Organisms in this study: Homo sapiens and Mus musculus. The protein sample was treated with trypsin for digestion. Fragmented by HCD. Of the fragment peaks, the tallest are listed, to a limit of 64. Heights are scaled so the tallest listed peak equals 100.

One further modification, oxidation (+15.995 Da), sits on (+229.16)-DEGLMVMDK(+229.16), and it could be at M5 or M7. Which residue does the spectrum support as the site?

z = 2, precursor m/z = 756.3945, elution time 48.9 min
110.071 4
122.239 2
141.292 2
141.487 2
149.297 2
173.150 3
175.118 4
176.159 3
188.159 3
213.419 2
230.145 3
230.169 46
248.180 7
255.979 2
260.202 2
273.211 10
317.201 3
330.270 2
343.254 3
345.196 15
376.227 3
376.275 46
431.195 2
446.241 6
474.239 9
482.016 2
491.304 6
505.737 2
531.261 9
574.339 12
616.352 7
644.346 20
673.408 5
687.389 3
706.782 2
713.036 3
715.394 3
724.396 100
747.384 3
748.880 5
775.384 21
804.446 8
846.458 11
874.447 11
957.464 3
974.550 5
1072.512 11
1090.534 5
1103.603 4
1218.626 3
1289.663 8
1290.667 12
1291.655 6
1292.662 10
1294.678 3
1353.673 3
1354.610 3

Judged by b5 at 775.384 and b6 at 874.447, the fit is to M7 and not to M5. The site of modification is M7; the peptide is (+229.16)-DEGLMVM(+15.99)DK(+229.16).

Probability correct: 99%
Assignments:
724.396,precursor-64^2
376.275,y1
230.169,tag ion
775.384,b5
644.346,b4
345.196,b1
574.339,y3-64
874.447,b6
846.458,a6
1072.512,b8-64
531.261,b3
474.239,b2
804.446,y5-64
616.352,a4
446.241,a2
491.304,y2
673.408,y4-64
974.550,y7-64
1103.603,y8-64
747.384,precursor-18^2
317.201,a1
431.195,internal EGLM